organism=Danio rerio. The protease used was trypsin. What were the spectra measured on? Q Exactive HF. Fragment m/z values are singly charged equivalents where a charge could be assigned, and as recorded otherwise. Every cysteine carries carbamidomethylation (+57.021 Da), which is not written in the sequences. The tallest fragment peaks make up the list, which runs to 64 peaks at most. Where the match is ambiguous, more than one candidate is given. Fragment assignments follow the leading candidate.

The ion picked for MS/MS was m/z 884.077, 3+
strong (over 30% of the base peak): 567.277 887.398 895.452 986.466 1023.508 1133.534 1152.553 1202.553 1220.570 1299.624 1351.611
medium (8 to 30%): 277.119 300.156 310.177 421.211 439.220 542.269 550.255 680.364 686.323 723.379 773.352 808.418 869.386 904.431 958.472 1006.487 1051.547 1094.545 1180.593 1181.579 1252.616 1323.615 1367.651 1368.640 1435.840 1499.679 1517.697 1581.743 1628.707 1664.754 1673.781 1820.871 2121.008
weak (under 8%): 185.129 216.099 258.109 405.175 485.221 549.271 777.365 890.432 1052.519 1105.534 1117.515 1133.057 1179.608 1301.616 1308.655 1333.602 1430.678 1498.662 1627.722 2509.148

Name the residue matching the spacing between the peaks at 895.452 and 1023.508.
Subtraction gives 128.056, which matches the residue mass of glutamine (Q) (128.059).

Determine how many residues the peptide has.
24 residues in total.

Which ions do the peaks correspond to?
310.177 -> y2; 439.220 -> y3; 567.277 -> y4; 680.364 -> y5; 808.418 -> y6; 895.452 -> y7; 1023.508 -> y8; 1152.553 -> y9; 1299.624 -> y10; 1517.697 -> y12; 1664.754 -> y13; 542.269 -> b6; 686.323 -> b8; 773.352 -> b9; 887.398 -> b10; 986.466 -> b11; 1133.534 -> b12; 1220.570 -> b13; 1351.611 -> b14; 1627.722 -> b16; 421.211 -> y3-H2O; 549.271 -> y4-H2O; 550.255 -> y4-NH3; 1006.487 -> y8-NH3; 1499.679 -> y12-H2O; 869.386 -> b10-H2O; 485.221 -> b11-NH3++; 1202.553 -> b13-H2O; 1333.602 -> b14-H2O; 958.472 -> a11; 1105.534 -> a12; 1323.615 -> a14; 216.099 -> internal QS; 258.109 -> internal EQ; 277.119 -> internal FE; 405.175 -> internal FEQ

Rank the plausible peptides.
RAAGGEGSSNVFSMFEQSQIQEYK
Match probability: 99%